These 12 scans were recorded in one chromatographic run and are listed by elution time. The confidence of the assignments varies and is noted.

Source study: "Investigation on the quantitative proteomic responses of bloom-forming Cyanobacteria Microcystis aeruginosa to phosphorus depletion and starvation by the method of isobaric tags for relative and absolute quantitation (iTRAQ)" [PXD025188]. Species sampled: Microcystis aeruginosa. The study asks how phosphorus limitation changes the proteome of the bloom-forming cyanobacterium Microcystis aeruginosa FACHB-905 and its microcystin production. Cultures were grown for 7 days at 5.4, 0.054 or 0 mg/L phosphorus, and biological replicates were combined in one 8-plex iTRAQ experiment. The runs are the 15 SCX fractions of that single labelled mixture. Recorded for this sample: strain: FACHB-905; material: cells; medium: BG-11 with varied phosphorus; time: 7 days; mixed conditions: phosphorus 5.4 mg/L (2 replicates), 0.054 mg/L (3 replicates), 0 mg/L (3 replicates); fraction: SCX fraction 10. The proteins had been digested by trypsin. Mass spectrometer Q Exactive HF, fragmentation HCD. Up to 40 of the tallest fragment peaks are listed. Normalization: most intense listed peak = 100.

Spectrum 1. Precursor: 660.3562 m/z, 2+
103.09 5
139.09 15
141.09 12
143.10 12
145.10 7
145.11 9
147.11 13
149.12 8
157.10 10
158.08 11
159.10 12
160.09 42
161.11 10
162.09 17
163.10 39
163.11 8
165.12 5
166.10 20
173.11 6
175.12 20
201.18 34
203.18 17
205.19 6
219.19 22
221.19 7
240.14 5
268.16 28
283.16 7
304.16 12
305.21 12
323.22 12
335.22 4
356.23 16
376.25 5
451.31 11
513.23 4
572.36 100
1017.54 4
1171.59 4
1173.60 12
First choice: [iTRAQ8plex]-TSPSLPEER, probable
Modified residues: an iTRAQ 8-plex tag on the N-terminus
Mass error: -4.3 ppm
Bonds covered: 2 of 8
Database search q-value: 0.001
Peak annotations: 175.12 -> y1 | 304.16 -> y2 | 513.23 -> y4-NH3

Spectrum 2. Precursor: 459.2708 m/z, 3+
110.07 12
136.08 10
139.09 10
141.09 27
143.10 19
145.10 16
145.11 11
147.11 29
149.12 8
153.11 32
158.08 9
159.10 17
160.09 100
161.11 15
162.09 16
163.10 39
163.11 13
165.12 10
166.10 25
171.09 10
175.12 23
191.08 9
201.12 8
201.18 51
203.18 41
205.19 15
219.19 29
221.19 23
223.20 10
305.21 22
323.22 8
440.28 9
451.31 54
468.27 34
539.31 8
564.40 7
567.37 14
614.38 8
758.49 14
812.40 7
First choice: [iTRAQ8plex]-YAGTDIK[iTRAQ8plex], probable
Modified residues: an iTRAQ 8-plex tag on the N-terminus and an iTRAQ 8-plex tag on K7
Mass error: -4.5 ppm
Bonds covered: 4 of 6
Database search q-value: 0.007
Peak annotations: 136.08 -> Imm-Y | 305.21 -> tag ion | 440.28 -> a1 | 451.31 -> y1 | 468.27 -> b1 | 539.31 -> b2 | 564.40 -> y2 | 812.40 -> b5

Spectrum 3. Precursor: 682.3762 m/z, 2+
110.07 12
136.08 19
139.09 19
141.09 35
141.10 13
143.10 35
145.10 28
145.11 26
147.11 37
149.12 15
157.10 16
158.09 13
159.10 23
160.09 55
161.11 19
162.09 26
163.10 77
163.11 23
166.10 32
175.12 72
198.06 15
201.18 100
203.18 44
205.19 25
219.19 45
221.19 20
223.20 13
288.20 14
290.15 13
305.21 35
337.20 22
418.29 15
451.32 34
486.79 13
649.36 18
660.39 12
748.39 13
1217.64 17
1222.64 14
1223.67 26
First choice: none found

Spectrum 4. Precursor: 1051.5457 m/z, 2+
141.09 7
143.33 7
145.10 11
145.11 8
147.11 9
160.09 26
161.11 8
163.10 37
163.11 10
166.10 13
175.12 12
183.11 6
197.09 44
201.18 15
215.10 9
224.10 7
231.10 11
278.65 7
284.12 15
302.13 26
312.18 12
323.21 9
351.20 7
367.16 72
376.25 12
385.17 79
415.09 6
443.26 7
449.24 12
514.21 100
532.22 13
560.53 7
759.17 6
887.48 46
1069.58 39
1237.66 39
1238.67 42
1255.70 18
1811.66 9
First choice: [Acetyl]-TASTEITTPATVPEVIHHR, probable
Modified residues: acetylation on the N-terminus
Mass error: -1.7 ppm
Bonds covered: 7 of 18
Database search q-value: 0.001
Peak annotations: 175.12 -> y1 | 197.09 -> b2-H2O | 215.10 -> b2 | 231.10 -> int. TE | 284.12 -> b3-H2O | 302.13 -> b3 | 312.18 -> y2 | 385.17 -> b4-H2O | 449.24 -> y3 | 514.21 -> b5-H2O | 532.22 -> b5 | 887.48 -> y7 | 1069.58 -> y9-H2O | 1237.66 -> y11-H2O | 1238.67 -> y11-NH3

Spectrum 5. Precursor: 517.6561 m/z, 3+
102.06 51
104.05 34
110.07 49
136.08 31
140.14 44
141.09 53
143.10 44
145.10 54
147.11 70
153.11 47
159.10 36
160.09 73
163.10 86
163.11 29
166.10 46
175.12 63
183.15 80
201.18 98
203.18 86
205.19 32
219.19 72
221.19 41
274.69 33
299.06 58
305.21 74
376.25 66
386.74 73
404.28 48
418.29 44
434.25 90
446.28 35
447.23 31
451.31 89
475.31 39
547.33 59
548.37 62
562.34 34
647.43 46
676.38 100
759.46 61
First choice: [iTRAQ8plex]-GIVAGGMIPK[iTRAQ8plex], probable
Modified residues: an iTRAQ 8-plex tag on the N-terminus and an iTRAQ 8-plex tag on K10
Mass error: -0.7 ppm
Bonds covered: 4 of 9
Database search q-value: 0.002
Peak annotations: 104.05 -> Imm-M | 274.69 -> y2^2+ | 451.31 -> y1 | 475.31 -> b2 | 548.37 -> y2 | 759.46 -> b6

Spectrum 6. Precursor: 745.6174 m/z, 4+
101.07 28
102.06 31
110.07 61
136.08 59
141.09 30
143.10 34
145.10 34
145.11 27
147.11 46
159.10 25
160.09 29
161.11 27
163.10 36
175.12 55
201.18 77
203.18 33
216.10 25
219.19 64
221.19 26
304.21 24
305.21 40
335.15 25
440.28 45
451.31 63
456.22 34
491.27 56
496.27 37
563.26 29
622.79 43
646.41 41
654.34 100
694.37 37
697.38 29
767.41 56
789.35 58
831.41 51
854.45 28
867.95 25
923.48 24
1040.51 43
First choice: unassigned

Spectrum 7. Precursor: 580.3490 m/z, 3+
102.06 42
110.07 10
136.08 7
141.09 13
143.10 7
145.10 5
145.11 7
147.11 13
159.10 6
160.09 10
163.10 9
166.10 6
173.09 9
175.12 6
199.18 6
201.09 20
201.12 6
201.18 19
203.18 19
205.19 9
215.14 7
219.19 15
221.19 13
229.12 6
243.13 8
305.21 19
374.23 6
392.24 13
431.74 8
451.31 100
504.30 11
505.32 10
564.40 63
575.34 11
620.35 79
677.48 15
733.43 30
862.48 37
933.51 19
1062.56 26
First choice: [iTRAQ8plex]-SLDLEAEIIK[iTRAQ8plex], confident
Modified residues: an iTRAQ 8-plex tag on the N-terminus and an iTRAQ 8-plex tag on K10
Mass error: -4.9 ppm
Bonds covered: 9 of 9
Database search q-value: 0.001
Peak annotations: 102.06 -> Imm-E | 173.09 -> int. EA-CO | 201.09 -> int. EA | 201.12 -> int. LD-CO | 229.12 -> int. LD | 305.21 -> tag ion | 392.24 -> b1 | 451.31 -> y1 | 505.32 -> b2 | 564.40 -> y2 | 620.35 -> b3 | 677.48 -> y3 | 733.43 -> b4 | 862.48 -> b5 | 933.51 -> b6 | 1062.56 -> b7

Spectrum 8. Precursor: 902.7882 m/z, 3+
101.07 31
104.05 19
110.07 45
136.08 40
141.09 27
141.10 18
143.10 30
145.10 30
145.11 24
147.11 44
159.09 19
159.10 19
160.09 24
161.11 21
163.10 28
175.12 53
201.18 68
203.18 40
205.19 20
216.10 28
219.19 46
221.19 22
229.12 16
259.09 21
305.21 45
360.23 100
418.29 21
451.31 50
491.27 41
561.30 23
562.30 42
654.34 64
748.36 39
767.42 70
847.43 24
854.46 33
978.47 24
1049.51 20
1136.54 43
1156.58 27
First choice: not identified

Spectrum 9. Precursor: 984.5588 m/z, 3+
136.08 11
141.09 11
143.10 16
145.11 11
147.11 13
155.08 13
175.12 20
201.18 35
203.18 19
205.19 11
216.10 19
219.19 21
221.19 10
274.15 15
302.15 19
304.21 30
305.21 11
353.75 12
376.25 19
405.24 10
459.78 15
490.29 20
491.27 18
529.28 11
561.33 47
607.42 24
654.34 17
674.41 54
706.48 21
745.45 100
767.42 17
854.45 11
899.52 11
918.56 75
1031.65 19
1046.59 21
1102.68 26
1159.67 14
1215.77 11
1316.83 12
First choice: [iTRAQ8plex]-ANAIAPGFINTEMTLAIPDK[iTRAQ8plex]VR via the M+1 peak, probable
Modified residues: an iTRAQ 8-plex tag on the N-terminus and an iTRAQ 8-plex tag on K20
Bonds covered: 14 of 21
Peak annotations: 155.08 -> int. PG | 175.12 -> y1 | 216.10 -> int. NT | 302.15 -> int. PGF | 305.21 -> tag ion | 353.75 -> y3^2+ | 376.25 -> b1 | 459.78 -> y5^2+ | 490.29 -> b2 | 529.28 -> int. PGFIN | 561.33 -> b3 | 674.41 -> b4 | 706.48 -> y3 | 745.45 -> b5 | 899.52 -> b7 | 918.56 -> y5 | 1031.65 -> y6 | 1046.59 -> b8 | 1102.68 -> y7 | 1159.67 -> b9 | 1215.77 -> y8

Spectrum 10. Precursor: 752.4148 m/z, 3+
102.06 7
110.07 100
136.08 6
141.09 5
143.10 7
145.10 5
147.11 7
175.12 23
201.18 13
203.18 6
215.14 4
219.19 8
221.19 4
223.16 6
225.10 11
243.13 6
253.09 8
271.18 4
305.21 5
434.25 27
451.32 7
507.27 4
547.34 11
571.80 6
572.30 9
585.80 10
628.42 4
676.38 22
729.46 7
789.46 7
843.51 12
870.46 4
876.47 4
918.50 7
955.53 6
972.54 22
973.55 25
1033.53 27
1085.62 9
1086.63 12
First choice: [iTRAQ8plex]-EIELEDHIENTGVALIR, confident
Modified residues: an iTRAQ 8-plex tag on the N-terminus
Mass error: +5.0 ppm
Bonds covered: 10 of 16
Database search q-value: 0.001
Peak annotations: 102.06 -> Imm-E | 110.07 -> Imm-H | 175.12 -> y1 | 215.14 -> int. IE-CO | 225.10 -> int. DH-CO | 243.13 -> int. IE | 253.09 -> int. DH | 271.18 -> y2-NH3 | 434.25 -> b1 | 547.34 -> b2 | 585.80 -> b7^2+ | 676.38 -> b3 | 729.46 -> y7 | 789.46 -> b4 | 918.50 -> b5 | 955.53 -> y9-NH3 | 972.54 -> y9 | 973.55 -> y9 M+1 | 1033.53 -> b6 | 1085.62 -> y10 | 1086.63 -> y10 M+1

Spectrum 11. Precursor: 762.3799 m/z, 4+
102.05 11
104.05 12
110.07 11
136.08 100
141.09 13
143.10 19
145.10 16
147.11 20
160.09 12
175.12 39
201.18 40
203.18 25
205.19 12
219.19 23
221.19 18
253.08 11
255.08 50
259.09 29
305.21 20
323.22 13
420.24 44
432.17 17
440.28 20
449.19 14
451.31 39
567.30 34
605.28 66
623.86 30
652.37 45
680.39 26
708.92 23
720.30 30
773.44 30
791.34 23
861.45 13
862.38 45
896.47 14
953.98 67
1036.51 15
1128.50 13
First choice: unidentified

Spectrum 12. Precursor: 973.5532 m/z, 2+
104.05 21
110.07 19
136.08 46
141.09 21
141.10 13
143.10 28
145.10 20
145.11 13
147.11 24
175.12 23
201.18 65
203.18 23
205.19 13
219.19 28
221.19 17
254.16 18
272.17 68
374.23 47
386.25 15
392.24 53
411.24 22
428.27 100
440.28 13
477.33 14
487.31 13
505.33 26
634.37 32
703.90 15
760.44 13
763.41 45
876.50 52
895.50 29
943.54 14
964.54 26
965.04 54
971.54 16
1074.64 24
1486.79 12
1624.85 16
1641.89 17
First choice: [iTRAQ8plex]-SIEELVVVVMDRPR, confident
Modified residues: an iTRAQ 8-plex tag on the N-terminus
Mass error: -2.8 ppm
Bonds covered: 10 of 13
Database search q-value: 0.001
Peak annotations: 104.05 -> Imm-M | 175.12 -> y1 | 254.16 -> y2-H2O | 272.17 -> y2 | 392.24 -> b1 | 411.24 -> y3-NH3 | 428.27 -> y3 | 477.33 -> a2 | 487.31 -> b2-H2O | 505.33 -> b2 | 634.37 -> b3 | 763.41 -> b4 | 876.50 -> b5 | 964.54 -> p-H2O^2+ | 965.04 -> p-NH3^2+ | 971.54 -> y8 | 1074.64 -> b7